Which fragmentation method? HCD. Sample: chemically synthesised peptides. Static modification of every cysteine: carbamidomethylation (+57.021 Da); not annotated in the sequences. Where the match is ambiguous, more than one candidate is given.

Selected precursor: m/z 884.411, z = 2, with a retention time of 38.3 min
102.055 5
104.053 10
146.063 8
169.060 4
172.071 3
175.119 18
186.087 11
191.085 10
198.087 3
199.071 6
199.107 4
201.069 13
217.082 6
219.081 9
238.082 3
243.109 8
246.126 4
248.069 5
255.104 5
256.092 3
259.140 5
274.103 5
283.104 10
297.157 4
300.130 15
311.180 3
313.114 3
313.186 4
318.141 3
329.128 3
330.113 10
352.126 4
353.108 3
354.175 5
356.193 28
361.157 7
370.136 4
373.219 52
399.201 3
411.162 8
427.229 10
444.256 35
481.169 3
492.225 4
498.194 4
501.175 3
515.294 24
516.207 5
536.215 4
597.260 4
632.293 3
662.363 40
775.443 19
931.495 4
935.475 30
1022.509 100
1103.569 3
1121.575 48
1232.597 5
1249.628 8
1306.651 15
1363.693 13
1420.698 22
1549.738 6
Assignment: MSEGGGQVSCIFAAPTR
Match probability: 99%
Alternatives: none
Theoretical neutral mass: 1766.8080 Da; Intensity explained: 82%; Observed mass: 1766.807 Da
Matched peaks: y9 = 1022.51; y3 = 373.22; y10 = 1121.58; y6 = 662.36; y4 = 444.26; y8 = 935.48; y3-NH3 = 356.19; y5 = 515.29; y14 = 1420.70; y7 = 775.44; y1 = 175.12; int(GGGQ) = 300.13; y12 = 1306.65; b2-H2O = 201.07; int(GQ) = 186.09; y4-NH3 = 427.23; a2 = 191.09; imm. M = 104.05; b3-H2O = 330.11; b2 = 219.08; int(GGQ) = 243.11; y11 = 1249.63; int(SE) = 217.08; int(SE-H2O) = 199.07; y15 = 1549.74; int(SC) = 248.07; y11-NH3 = 1232.60; y2-NH3 = 259.14; int(SEG) = 274.10; imm. E = 102.06; int(PT) = 199.11; int(CIFA) = 492.23; y10-H2O = 1103.57; int(SEG-H2O) = 256.09; int(GGG) = 172.07; b6-H2O = 501.18